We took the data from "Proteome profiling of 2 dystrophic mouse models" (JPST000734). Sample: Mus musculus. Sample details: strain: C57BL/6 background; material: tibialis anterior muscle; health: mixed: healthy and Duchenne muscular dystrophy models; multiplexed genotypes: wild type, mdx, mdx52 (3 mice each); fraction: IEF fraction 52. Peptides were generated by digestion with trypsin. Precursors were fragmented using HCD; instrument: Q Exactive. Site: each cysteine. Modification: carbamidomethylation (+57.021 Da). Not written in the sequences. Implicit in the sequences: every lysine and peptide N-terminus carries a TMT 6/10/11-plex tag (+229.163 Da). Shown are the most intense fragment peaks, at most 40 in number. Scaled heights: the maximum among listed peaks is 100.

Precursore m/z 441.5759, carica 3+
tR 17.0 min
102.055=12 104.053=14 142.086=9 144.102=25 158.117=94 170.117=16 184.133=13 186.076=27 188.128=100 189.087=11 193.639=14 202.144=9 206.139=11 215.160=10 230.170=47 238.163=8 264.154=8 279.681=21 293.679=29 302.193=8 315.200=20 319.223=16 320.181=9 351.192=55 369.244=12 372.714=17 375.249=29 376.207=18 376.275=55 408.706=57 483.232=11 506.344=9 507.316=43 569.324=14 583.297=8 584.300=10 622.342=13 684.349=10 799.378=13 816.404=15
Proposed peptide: RAEDDMK (0.99)
Mods: only the fixed ones | Calculated monoisotopic mass: 1321.7066 Da | Error: -0.5 ppm | Backbone bonds with an ion: 5 of 6 | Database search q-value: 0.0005 | From protein: Troponin T, fast skeletal muscle (Tnnt3, Q9QZ47) | Organism: Mus musculus | Measured neutral mass: 1321.706 Da
What each peak is: [(376.275, "y1"), (507.316, "y2"), (622.342, "y3"), (193.639, "b1^2"), (293.679, "b3^2"), (351.192, "b4^2"), (816.404, "b5"), (408.706, "b5^2"), (569.324, "b3-NH3"), (684.349, "b4-NH3"), (799.378, "b5-NH3"), (102.055, "Imm-E"), (104.053, "Imm-M"), (230.170, "cleaved tag")]